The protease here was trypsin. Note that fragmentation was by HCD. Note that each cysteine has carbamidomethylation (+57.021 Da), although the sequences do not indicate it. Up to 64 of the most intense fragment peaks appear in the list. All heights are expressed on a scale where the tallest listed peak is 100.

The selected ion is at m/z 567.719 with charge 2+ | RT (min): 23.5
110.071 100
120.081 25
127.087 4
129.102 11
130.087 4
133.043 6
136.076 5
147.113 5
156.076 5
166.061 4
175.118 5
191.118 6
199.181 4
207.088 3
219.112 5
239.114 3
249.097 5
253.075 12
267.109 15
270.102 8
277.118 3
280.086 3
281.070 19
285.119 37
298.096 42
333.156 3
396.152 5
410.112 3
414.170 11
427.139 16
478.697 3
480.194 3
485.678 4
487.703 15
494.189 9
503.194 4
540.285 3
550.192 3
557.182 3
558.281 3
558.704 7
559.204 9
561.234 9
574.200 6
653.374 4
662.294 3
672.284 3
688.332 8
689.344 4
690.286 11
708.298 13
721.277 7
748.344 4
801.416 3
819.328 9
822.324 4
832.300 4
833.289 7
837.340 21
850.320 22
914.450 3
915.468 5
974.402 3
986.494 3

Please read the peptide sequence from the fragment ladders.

Precursor record: m/z 567.719 | charge 2+ | neutral mass 1133.423 Da.

The y-ion series, read from the C-terminus, with a start of 19.018 (water plus a proton):
y2 285.119: +266.101 = possibly E + H (order not shown)
y4 561.234: +276.115 = possibly E + F (order not shown)
y5 708.298: +147.064 = F
y6 837.340: +129.042 = E
y7 974.402: +137.062 = H
Beyond the last y ion, up to the whole peptide (MH+): 160.03 = C(+57.02)

b ladder, read from the N-terminal end, beginning with a proton (1.007):
b2 298.096: +297.089 = possibly C(+57.02) + H (order not shown)
b3 427.139: +129.043 = E
b4 574.200: +147.061 = F
b5 721.277: +147.077 = F
b6 850.320: +129.043 = E
End of the b ladder to MH+ - H2O: 266.10 = possibly E + H (order not shown)

Result: CHEFFE{266.101}, incomplete where a mass is shown.

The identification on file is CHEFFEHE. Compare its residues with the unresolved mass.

The gap of 266.101 is HE, calculated 266.102.
Total: 1133.424 Da calculated, 1133.423 Da from the precursor.

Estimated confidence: 99%
Peak labels:
110.071 imm H
120.081 imm F
133.043 a1
267.109 y2-H2O
270.102 a2
277.118 EF internal
280.086 b2-H2O
285.119 y2
298.096 b2
396.152 y3-H2O
427.139 b3
478.697 y7-H2O 2+
487.703 y7 2+
494.189 b7 2+
558.704 prec-H2O 2+
559.204 prec-NH3 2+
561.234 y4
574.200 b4
690.286 y5-H2O
708.298 y5
721.277 b5
819.328 y6-H2O
822.324 a6
832.300 b6-H2O
837.340 y6
850.320 b6
974.402 y7